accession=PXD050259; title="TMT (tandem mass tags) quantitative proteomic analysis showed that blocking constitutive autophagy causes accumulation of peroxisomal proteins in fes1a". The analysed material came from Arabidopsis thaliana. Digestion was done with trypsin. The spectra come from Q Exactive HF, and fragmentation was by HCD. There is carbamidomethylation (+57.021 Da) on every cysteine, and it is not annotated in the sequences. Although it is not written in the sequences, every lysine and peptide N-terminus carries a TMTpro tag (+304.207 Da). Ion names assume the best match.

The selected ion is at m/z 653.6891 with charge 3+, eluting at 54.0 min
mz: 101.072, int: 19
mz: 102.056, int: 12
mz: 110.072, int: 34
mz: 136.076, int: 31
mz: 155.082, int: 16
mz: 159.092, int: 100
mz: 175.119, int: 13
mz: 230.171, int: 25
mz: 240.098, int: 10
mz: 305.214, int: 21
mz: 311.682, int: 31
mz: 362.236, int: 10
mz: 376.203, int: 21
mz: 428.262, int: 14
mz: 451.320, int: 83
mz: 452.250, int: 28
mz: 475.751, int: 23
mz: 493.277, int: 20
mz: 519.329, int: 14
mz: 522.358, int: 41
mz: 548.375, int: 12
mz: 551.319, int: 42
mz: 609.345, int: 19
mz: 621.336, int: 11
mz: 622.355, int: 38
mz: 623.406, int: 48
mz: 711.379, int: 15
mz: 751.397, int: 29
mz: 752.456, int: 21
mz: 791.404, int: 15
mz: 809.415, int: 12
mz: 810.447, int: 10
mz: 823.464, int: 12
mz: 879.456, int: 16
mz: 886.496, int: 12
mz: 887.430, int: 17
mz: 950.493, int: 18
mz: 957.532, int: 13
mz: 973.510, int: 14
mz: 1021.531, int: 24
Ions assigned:
451.320 y1
522.358 y2
623.406 y3
452.250 b1
551.319 b2
622.355 b3
751.397 b4
879.456 b5
950.493 b6
1021.531 b7
886.496 b6-64
957.532 b7-64
101.072 immonium Q
102.056 immonium E
159.092 immonium W
305.214 cleaved tag
Top candidate: M(+15.99)VAEQAAWETAK
Reliability: very strong, 99%
PTMs: oxidation on M1
Molecular formula: C74[13C]14H141N17[15N]4O26S
Theoretical neutral mass: 1958.0428 Da
Share of listed intensity explained: 56%
Bonds covered: 10 of 11
Neutral mass: 1958.045 Da
Order taken from the database: W8-E9